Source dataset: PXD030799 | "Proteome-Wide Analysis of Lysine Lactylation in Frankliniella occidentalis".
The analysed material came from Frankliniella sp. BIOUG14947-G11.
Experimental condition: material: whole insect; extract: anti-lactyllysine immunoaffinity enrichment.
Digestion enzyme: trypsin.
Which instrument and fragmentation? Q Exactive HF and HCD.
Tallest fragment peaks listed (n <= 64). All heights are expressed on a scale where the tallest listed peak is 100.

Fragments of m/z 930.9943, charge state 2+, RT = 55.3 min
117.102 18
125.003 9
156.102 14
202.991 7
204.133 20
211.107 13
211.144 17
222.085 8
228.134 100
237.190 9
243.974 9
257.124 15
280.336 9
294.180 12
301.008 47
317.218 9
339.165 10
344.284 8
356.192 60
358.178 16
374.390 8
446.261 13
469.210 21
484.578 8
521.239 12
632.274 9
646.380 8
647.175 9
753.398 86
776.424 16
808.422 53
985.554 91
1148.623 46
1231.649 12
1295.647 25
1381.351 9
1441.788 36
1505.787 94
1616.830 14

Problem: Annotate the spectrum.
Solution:
- 204.133: y2 +GK
- 317.218: y3 +L
- 446.261: y4 +E
- 646.380: y5 +K(+72.02)
- 985.554: y8 +PEL
- 1148.623: y9 +Y
- 1295.647: y10 +M(+15.99)
- 1505.787: y12 +PL
- 753.398: y12++
- 228.134: b2 +VQ
- 356.192: b3 +Q
- 1231.649: y10-CH4SO
- 1441.788: y12-CH4SO
- 1616.830: y13-NH3
- 808.422: y13-H2O++
- 211.107: b2-NH3
- 339.165: b3-NH3
- 211.144: internal-PL
- 257.124: internal-QQ
- 358.178: internal-PLM(+15.99)
- 521.239: internal-PLM(+15.99)Y

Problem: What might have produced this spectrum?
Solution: VQQPLM(+15.99)YPELK(+72.02)ELGK
Confidence: probable
Other contenders: none found

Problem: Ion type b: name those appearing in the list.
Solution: b2 and b3.

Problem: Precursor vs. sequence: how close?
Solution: From the calculated m/z, 930.9924, an error of +2.0 ppm follows.

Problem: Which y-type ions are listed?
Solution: y2, y3, y4, y5, y8, y9, y10 and y12.